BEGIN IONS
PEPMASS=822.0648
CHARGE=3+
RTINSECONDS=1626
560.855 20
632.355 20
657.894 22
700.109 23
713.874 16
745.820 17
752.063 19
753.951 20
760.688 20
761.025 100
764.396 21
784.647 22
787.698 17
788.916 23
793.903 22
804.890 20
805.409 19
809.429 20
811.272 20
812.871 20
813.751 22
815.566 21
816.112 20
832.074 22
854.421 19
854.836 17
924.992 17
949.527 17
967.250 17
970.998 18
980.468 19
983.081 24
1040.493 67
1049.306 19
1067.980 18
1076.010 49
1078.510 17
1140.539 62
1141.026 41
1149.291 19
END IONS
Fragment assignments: 760.69: y20^3, 804.89: y13^2, 854.42: y14^2, 1040.49: y18^2, 1076.01: y19^2, 1140.54: y20^2
Sequence: AIEAGAEDVKEAEDEEEKNLFK
Match confidence: 0.60

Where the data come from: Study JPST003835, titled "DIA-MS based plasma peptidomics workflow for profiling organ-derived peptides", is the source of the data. Origin (species): Mus musculus. The samples were not digested with a protease. For these measurements the instrument was timsTOF HT.